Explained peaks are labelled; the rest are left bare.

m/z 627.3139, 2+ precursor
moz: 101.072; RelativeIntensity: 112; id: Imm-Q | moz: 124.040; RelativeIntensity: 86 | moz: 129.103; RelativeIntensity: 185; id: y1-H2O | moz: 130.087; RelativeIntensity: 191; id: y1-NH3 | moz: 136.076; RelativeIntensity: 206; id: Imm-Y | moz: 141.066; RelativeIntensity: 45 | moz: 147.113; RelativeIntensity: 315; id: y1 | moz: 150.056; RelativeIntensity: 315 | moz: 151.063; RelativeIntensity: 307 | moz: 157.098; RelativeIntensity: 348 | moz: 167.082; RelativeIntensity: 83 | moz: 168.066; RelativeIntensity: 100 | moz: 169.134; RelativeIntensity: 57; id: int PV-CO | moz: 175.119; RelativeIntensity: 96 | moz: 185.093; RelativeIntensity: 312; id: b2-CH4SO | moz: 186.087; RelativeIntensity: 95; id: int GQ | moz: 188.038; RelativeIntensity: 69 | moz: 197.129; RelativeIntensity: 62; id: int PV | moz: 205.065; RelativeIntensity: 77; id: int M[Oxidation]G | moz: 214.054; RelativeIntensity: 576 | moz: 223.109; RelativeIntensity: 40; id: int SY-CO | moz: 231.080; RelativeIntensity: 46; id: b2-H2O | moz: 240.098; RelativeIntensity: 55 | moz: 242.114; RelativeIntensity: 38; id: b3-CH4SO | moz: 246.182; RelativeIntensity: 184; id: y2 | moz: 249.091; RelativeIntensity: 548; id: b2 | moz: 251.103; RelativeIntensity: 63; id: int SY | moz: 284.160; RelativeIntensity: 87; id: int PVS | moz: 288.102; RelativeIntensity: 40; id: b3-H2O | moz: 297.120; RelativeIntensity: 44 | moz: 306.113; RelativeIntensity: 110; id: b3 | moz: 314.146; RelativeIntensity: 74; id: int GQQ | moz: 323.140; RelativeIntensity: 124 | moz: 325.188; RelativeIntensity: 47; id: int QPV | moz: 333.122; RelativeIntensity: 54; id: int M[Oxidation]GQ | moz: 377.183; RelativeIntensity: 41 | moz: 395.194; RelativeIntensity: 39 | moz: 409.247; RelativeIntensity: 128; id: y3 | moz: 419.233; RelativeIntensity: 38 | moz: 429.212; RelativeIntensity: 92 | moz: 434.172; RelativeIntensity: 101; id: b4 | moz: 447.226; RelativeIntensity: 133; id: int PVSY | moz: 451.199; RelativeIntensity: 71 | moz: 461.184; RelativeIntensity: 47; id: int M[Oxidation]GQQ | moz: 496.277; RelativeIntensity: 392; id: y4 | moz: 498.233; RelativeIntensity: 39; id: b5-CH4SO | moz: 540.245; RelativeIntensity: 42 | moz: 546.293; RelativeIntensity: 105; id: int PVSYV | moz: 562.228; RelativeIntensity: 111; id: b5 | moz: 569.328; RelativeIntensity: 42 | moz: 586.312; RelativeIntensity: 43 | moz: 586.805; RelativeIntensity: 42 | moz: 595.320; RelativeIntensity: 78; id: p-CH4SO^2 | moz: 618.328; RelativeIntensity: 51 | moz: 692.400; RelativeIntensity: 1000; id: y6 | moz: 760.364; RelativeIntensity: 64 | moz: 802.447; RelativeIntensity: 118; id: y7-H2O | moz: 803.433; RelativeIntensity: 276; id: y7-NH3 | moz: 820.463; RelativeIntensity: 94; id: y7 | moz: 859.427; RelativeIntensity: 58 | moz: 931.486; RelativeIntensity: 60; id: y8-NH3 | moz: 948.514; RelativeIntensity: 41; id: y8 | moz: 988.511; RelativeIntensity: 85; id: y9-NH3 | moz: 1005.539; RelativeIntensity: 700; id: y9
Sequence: TM[Oxidation]GQQPVSYVK
Reliability: secure, 99%
Runners-up: none in contention
Modifications: oxidation on M2
Chemical formula: C54H88N14O18S
Calculated mass: 1252.6122 Da
Matched intensity: 69%
Bond coverage: 8 of 10
Source protein: Uncharacterized protein (FUG_LOCUS220943, A0A2H3FG44)
Protein positions: 129-139
Organism: Gibberella zeae
Order not shown by the fragments: T1-M2, P6-V7

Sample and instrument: Biological source: Fusarium graminearum. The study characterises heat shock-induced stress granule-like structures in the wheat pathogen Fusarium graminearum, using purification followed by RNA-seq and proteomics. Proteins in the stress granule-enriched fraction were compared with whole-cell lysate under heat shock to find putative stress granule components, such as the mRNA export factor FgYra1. The sample: extract: stress granule-enriched fraction. enzyme=trypsin. Mass spectrometer: Q Exactive.